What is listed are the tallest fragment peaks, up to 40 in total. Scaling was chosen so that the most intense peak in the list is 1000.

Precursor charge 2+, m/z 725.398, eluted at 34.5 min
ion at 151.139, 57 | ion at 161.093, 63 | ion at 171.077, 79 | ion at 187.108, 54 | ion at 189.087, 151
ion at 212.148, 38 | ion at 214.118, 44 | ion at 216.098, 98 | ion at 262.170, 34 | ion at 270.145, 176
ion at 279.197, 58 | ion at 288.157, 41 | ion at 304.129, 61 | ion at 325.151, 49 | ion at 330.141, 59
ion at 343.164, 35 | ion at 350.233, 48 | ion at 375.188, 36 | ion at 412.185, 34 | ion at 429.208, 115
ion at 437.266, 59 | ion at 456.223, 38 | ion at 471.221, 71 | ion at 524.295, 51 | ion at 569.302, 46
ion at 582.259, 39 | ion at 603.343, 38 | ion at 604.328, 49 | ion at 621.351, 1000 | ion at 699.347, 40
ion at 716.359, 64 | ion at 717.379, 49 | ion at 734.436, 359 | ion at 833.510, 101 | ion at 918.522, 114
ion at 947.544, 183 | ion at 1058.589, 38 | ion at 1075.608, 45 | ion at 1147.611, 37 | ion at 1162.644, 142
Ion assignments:
151.139  y1
279.197  y2
350.233  y3
437.266  y4
524.295  y5
621.351  y6
734.436  y7
833.510  y8
947.544  y9
1075.608  y10
1162.644  y11
189.087  b2
288.157  b3
375.188  b4
716.359  b7
262.170  y2-NH3
603.343  y6-H2O
604.328  y6-NH3
1058.589  y10-NH3
171.077  b2-H2O
270.145  b3-H2O
161.093  a2
187.108  int SV
214.118  int NV
216.098  int SQ
330.141  int SQN
343.164  int PSSA
429.208  int VSQN
471.221  int PSSAQ
Candidate: TSVSQNVIPSSAQK[Label:2H(4)]
How sure: 99%
Molecular formula: C60H100[2H]4N18O23; Theoretical neutral mass: 1448.7773 Da; Matched intensity: 86%; Backbone bonds with an ion: 12 of 13; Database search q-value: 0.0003; Source protein: Centromere protein C (CENPC, Q03188); Taxon: Homo sapiens; Observed mass: 1448.781 Da

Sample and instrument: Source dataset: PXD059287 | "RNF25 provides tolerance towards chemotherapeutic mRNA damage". organism=Homo sapiens. Sample conditions: strain: HAP1; material: cells; dose: 5 µM; time: 4 hours; extract: diGly (ubiquitin remnant) peptide enrichment. Enzyme used for proteolysis: trypsin. Spectra were recorded on Q Exactive Plus using HCD fragmentation.